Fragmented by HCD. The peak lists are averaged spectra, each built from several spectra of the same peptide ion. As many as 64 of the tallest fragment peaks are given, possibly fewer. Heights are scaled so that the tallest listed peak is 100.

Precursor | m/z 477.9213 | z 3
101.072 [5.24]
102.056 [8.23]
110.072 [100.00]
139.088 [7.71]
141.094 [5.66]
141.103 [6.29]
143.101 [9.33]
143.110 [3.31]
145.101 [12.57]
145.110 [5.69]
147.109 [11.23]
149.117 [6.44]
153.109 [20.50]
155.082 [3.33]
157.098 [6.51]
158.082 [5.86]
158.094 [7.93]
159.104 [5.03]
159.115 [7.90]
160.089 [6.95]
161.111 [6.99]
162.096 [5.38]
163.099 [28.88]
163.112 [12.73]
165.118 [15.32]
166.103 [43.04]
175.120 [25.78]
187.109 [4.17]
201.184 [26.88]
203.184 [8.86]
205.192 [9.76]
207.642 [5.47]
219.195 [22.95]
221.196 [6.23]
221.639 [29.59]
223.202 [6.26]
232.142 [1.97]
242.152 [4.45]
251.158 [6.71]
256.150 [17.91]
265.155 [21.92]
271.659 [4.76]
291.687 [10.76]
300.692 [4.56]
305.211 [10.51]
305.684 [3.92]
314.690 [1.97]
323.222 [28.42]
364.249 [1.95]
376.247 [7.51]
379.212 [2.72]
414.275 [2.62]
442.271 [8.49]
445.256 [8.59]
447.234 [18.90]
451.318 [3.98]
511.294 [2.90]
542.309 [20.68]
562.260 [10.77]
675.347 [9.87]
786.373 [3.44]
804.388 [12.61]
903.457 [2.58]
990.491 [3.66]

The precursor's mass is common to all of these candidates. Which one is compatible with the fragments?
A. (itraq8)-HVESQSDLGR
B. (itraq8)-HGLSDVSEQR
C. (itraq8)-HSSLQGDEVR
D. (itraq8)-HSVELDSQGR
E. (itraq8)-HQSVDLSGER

D

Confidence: 0.99
Identified fragments: 101.072 is Imm-Q, 102.056 is Imm-E, 110.072 is Imm-H, 158.094 is y1-NH3, 175.120 is y1, 221.639 is b1^2, 232.142 is y2, 256.150 is b2-H2O^2, 265.155 is b2^2, 305.211 is cleaved tag, 305.684 is b3-H2O^2, 314.690 is b3^2, 379.212 is b4^2, 414.275 is a1, 442.271 is b1, 447.234 is y4, 511.294 is b2-H2O, 562.260 is y5, 675.347 is y6, 786.373 is y7-H2O, 804.388 is y7, 903.457 is y8, 990.491 is y9